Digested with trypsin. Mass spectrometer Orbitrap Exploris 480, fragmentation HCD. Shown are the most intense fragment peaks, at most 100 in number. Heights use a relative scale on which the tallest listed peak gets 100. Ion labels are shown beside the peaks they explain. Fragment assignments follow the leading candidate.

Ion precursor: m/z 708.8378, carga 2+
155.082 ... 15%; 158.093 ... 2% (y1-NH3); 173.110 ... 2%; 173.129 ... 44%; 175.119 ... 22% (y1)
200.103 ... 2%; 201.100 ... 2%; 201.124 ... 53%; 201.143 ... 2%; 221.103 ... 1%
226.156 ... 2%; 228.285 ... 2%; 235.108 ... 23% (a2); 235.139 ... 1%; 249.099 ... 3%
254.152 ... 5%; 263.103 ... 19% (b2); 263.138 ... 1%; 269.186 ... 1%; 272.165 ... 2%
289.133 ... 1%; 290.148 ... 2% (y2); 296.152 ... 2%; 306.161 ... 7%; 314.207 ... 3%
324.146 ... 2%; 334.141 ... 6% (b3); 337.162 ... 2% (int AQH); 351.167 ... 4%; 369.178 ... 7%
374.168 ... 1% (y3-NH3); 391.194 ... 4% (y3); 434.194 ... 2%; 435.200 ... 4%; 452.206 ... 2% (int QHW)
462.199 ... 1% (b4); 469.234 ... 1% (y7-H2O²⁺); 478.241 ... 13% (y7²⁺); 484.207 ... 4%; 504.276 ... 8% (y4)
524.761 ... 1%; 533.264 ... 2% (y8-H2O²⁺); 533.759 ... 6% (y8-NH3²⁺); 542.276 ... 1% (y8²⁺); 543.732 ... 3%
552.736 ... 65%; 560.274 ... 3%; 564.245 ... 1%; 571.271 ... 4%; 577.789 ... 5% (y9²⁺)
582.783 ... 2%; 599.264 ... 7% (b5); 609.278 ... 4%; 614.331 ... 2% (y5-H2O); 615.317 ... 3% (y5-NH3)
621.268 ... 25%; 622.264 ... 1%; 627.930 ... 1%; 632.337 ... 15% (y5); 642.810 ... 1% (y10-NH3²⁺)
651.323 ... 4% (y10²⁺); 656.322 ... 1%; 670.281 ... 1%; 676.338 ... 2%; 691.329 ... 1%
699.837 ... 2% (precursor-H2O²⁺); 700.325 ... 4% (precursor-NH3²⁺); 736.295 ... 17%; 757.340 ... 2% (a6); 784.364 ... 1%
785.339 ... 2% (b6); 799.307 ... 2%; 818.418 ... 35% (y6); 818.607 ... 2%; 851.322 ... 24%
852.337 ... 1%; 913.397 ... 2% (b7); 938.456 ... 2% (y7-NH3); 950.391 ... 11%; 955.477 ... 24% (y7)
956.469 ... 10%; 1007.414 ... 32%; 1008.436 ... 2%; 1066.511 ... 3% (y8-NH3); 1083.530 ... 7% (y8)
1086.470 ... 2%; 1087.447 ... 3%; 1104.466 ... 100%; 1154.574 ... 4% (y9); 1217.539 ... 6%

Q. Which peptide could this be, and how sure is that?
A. DFAQHWQLTDR 99%
Looks chimeric with: TVIPGVDDGEEMR, charge 2, m/z 709.33; its peaks: b2 201.124, y2 306.161, b3 314.207, y3 435.200, y4 564.245, y5 621.268, y6 736.295, y7 851.322, y8 950.391, y9 1007.414, y10 1104.466